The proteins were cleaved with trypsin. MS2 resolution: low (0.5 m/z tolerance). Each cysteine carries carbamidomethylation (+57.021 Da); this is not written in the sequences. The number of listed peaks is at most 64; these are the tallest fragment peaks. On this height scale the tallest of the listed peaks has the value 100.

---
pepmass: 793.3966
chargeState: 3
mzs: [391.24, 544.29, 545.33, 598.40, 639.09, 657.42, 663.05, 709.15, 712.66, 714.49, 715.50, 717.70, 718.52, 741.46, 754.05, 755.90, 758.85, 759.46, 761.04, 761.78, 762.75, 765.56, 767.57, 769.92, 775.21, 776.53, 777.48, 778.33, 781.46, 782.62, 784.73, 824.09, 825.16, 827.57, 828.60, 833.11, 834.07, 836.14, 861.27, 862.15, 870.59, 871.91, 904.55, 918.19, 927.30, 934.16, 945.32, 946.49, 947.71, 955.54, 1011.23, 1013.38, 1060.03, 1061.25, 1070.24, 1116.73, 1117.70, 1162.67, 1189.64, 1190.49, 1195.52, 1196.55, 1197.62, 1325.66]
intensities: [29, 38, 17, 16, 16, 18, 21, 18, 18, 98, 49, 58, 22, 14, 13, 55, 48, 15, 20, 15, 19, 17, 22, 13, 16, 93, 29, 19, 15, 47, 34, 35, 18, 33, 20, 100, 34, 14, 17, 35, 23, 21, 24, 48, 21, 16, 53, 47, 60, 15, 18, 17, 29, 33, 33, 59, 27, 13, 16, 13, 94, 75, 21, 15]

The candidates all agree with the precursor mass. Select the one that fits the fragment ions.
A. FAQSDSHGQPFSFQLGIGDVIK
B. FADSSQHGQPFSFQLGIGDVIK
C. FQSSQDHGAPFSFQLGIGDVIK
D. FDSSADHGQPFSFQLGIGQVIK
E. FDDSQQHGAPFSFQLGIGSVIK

Option D: FDSSADHGQPFSFQLGIGQVIK.

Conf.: 99%
Fragment annotation:
- 544.29: y5
- 545.33: y5 M+1
- 639.09: b12++
- 657.42: y6
- 712.66: b13++
- 714.49: y7
- 715.50: y7 M+1
- 717.70: y13++
- 776.53: b14++
- 781.46: y14++
- 824.09: b15-H2O++
- 827.57: y8
- 828.60: y8 M+1
- 833.11: b15++
- 861.27: b16++
- 918.19: b17++
- 927.30: b9-H2O or y17-H2O++
- 945.32: b9
- 955.54: y9
- 1060.03: b20++
- 1116.73: b21++
- 1189.64: y11
- 1190.49: y11 M+1